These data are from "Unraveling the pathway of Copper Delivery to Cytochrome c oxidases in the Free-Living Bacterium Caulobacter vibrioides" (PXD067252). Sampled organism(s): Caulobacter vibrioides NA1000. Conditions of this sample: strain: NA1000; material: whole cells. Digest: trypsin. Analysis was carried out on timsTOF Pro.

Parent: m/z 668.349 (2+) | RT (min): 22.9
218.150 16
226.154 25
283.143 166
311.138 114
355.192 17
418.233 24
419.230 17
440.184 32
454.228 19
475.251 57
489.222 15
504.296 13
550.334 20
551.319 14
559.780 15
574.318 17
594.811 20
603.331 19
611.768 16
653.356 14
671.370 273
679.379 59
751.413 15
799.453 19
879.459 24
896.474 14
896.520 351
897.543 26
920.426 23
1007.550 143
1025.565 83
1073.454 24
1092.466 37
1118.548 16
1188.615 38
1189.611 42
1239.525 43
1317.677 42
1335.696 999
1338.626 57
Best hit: FYEPKPVGAEAK
Confidence: firm
Also possible: none found
Mods: none
Formula: C63H94N14O18
Calculated monoisotopic mass: 1334.6871 Da
Cleavages seen: 9 of 11
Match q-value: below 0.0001
Protein: Replication-associated recombination protein A (CCNA_01342, A0A0H3C719)
Neutral mass: 1334.683 Da
Order taken from the database: A9-E10, A11-K12
Explained peaks: 1335.696 -> parent | 896.520 -> y9 | 671.370 -> y7 | 283.143 -> a2 | 1007.550 -> y10-H2O | 311.138 -> b2 | 1025.565 -> y10 | 475.251 -> y5 | 1189.611 -> y11 isotope | 1188.615 -> y11 | 440.184 -> b3 | 226.154 -> internal-PK | 418.233 -> y4 | 550.334 -> internal-PKPVGA | 594.811 -> y11++ | 454.228 -> internal-PVGAE | 799.453 -> y8 | 574.318 -> y6 | 218.150 -> y2 | 1118.548 -> b10 | 559.780 -> b10++ | 653.356 -> y7-H2O